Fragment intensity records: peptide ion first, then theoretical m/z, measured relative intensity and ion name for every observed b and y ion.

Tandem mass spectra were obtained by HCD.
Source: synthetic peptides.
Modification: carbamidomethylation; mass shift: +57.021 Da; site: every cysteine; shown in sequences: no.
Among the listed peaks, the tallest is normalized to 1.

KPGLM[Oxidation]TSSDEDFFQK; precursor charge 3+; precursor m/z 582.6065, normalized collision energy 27
BEGIN PEAKS
147.113   0.31 (y1)
226.155   0.15 (b2)
272.152   0.21 (b5++)
275.171   0.23 (y2)
285.158   0.06 (y4++)
322.675   0.11 (b6++)
342.671   0.03 (y5++)
366.191   0.08 (b7++)
396.261   0.27 (b4)
407.193   0.04 (y6++)
409.707   0.02 (b8++)
422.240   0.47 (y3)
464.706   0.08 (y7++)
467.221   0.20 (b9++)
508.222   0.07 (y8++)
531.742   0.11 (b10++)
543.296   0.33 (b5)
569.308   0.58 (y4)
589.256   0.17 (b11++)
644.344   0.40 (b6)
662.790   0.02 (b12++)
684.335   1.00 (y5)
731.376   0.33 (b7)
809.359   0.02 (y14++)
813.378   0.63 (y6)
818.408   0.23 (b8)
928.405   0.65 (y7)
933.435   0.25 (b9)
1015.437   0.98 (y8)
1062.477   0.06 (b10)
1102.469   0.11 (y9)
1177.504   0.10 (b11)
1203.516   0.05 (y10)
1324.573   0.04 (b12)
END PEAKS

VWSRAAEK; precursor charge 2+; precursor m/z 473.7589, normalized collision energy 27
BEGIN PEAKS
147.113   0.47 (y1)
276.155   0.09 (y2)
286.155   0.19 (b2)
400.706   0.02 (b7++)
424.225   0.45 (y7++)
529.288   0.03 (b4)
574.331   0.04 (y5)
661.363   1.00 (y6)
671.362   0.16 (b6)
800.405   0.69 (b7)
847.442   0.50 (y7)
END PEAKS

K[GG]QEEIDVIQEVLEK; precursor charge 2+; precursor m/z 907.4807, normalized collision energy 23
BEGIN PEAKS
147.113   0.16 (y1)
276.155   0.29 (y2)
371.204   1.00 (b2)
389.239   0.55 (y3)
488.308   0.27 (y4)
500.246   0.50 (b3)
617.350   0.27 (y5)
629.289   0.47 (b4)
663.830   0.16 (b10++)
713.365   0.15 (b11++)
742.373   0.78 (b5)
745.409   0.56 (y6)
769.907   0.08 (b12++)
834.428   0.17 (b13++)
857.400   0.32 (b6)
858.493   0.57 (y7)
956.468   0.50 (b7)
957.562   0.33 (y8)
1069.552   0.36 (b8)
1072.589   0.86 (y9)
1185.672   0.50 (y10)
1197.611   0.14 (b9)
1314.715   0.43 (y11)
1326.654   0.12 (b10)
1425.722   0.35 (b11)
1443.758   0.99 (y12)
1538.806   0.14 (b12)
1571.816   0.10 (y13)
1667.849   0.06 (b13)
END PEAKS

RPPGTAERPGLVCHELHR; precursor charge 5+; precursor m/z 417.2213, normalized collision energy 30
BEGIN PEAKS
175.119   0.54 (y1)
254.161   1.00 (b2)
312.178   0.27 (y2)
346.185   0.21 (y5++)
408.235   0.38 (b4)
425.262   0.51 (y3)
426.201   0.22 (y6++)
458.579   0.05 (y11+++)
475.735   0.11 (y7++)
501.593   0.19 (y12+++)
510.273   0.04 (b10++)
525.272   0.27 (y13+++)
554.305   0.60 (y4)
558.955   0.18 (y14+++)
577.962   0.13 (y15+++)
609.314   0.11 (y10++)
687.365   0.16 (y11++)
691.363   0.36 (y5)
787.404   0.06 (y13++)
851.394   0.17 (y6)
END PEAKS

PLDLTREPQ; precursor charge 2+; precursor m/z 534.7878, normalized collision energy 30
BEGIN PEAKS
147.076   0.33 (y1)
211.144   0.25 (b2)
244.129   0.25 (y2)
326.171   0.29 (b3)
373.172   0.02 (y3)
413.227   0.05 (b7++)
439.255   0.04 (b4)
461.753   0.07 (b8++)
486.261   0.03 (y8++)
529.273   0.07 (y4)
630.321   0.25 (y5)
696.404   0.03 (b6)
743.405   0.21 (y6)
825.446   0.13 (b7)
858.432   1.00 (y7)
971.516   0.34 (y8)
END PEAKS

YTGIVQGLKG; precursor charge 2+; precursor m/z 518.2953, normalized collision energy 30
BEGIN PEAKS
204.134   0.15 (y2)
265.118   0.41 (b2)
301.187   0.02 (y6++)
317.218   0.02 (y3)
322.140   0.09 (b3)
374.240   0.17 (y4)
435.224   0.05 (b4)
436.764   0.04 (y9++)
502.298   0.16 (y5)
534.292   0.01 (b5)
601.367   0.38 (y6)
714.451   0.07 (y7)
719.372   0.03 (b7)
771.472   1.00 (y8)
872.520   0.31 (y9)
END PEAKS

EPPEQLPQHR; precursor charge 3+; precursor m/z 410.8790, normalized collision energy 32
BEGIN PEAKS
175.119   0.18 (y1)
227.103   0.26 (b2)
269.148   0.15 (y4++)
312.178   0.12 (y2)
325.690   0.02 (y5++)
389.720   0.01 (y6++)
440.236   0.12 (y3)
454.241   0.03 (y7++)
502.767   0.20 (y8++)
537.289   1.00 (y4)
581.257   0.01 (b5)
650.373   0.21 (y5)
778.432   0.29 (y6)
907.474   0.17 (y7)
END PEAKS

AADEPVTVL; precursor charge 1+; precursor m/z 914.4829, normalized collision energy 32
BEGIN PEAKS
143.081   0.15 (b2)
258.108   0.76 (b3)
332.218   0.12 (y3)
387.151   0.89 (b4)
484.204   0.44 (b5)
528.339   1.00 (y5)
583.272   0.36 (b6)
684.320   0.21 (b7)
783.388   0.23 (b8)
END PEAKS

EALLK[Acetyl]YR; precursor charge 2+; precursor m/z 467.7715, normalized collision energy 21
BEGIN PEAKS
175.119   0.09 (y1)
201.087   0.21 (b2)
311.190   0.24 (y4++)
314.171   0.12 (b3)
338.182   0.65 (y2)
367.732   0.41 (y5++)
403.250   0.03 (y6++)
427.255   0.03 (b4)
508.288   1.00 (y3)
597.361   0.02 (b5)
621.372   0.61 (y4)
734.456   0.26 (y5)
805.493   0.02 (y6)
END PEAKS

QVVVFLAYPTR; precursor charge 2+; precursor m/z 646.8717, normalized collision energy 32
BEGIN PEAKS
175.119   0.07 (y1)
228.134   0.40 (b2)
327.203   0.29 (b3)
373.219   0.25 (y3)
426.271   0.05 (b4)
536.283   0.34 (y4)
573.340   0.02 (b5)
607.320   0.61 (y5)
720.404   0.57 (y6)
867.472   1.00 (y7)
966.541   0.68 (y8)
1065.609   0.86 (y9)
1164.678   0.04 (y10)
END PEAKS

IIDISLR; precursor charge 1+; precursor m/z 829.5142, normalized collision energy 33
BEGIN PEAKS
175.119   0.32 (y1)
227.175   0.06 (b2)
288.203   0.03 (y2)
342.202   0.35 (b3)
375.235   0.07 (y3)
455.286   0.04 (b4)
488.319   1.00 (y4)
542.318   0.06 (b5)
603.346   0.06 (y5)
END PEAKS

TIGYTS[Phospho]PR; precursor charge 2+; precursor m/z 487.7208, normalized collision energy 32
BEGIN PEAKS
175.119   0.21 (y1)
215.139   0.37 (b2)
272.172   0.84 (y2)
437.197   0.02 (y7++)
540.218   0.07 (y4)
703.281   0.06 (y5)
760.303   1.00 (y6)
873.387   0.03 (y7)
END PEAKS